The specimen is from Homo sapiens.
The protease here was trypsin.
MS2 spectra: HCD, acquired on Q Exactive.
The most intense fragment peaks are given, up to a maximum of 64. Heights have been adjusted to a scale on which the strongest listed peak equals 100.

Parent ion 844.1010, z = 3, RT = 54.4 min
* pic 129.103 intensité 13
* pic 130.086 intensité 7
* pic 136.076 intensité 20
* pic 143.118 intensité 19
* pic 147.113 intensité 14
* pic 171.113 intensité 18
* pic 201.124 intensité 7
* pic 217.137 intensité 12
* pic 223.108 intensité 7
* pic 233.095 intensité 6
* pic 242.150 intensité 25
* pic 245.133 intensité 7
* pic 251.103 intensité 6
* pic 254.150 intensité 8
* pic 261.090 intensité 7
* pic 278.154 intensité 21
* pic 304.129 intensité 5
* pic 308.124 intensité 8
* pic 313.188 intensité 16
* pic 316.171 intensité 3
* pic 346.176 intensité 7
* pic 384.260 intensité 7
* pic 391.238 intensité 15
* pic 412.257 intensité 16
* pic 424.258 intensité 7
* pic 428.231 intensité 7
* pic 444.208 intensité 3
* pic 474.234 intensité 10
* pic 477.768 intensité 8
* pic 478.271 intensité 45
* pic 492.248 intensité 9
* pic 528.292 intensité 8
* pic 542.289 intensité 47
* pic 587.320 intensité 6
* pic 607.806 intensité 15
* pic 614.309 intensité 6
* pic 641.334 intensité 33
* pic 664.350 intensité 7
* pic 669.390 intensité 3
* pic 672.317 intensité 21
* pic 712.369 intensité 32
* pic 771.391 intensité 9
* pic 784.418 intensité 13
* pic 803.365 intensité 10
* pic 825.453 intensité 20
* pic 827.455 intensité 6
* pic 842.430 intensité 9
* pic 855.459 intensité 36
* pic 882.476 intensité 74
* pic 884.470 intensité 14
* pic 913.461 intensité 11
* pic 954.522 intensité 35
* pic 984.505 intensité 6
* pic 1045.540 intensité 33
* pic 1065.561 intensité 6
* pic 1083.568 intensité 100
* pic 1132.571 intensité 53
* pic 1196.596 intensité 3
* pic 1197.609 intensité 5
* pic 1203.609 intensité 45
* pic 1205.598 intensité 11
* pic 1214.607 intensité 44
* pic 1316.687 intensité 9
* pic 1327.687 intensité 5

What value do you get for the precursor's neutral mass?
M = (m/z − 1.00728) × 3 = 2529.281 Da.

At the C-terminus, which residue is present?
Lysine (K).

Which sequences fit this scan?
- GIAAVKEDAVEMLASYGLAYSLMK (confidence 99%)

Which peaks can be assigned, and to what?
129.103 → y1-H2O
130.086 → y1-NH3
136.076 → imm Y
143.118 → a2
147.113 → y1
171.113 → b2
201.124 → int. SL
217.137 → int. ML-CO
223.108 → int. SY-CO
233.095 → int. EM-CO
242.150 → b3
245.133 → int. ML
251.103 → int. SY
261.090 → int. EM
278.154 → y2
308.124 → int. SYG
313.188 → b4
316.171 → int. MLA
384.260 → a5
391.238 → y3
412.257 → b5
428.231 → b9 2+
444.208 → int. KEDA
477.768 → b10 2+
478.271 → y4
542.289 → b11 2+
607.806 → b12 2+
641.334 → y5
664.350 → b13 2+
669.390 → b7
712.369 → y6
784.418 → b8
825.453 → y7
855.459 → b9
882.476 → y8
954.522 → b10
1045.540 → y9
1065.561 → b11-H2O
1083.568 → b11
1132.571 → y10
1196.596 → b12-H2O
1203.609 → y11
1214.607 → b12
1316.687 → y12
1327.687 → b13

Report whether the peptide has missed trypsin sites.
Uncut after K6; total 1.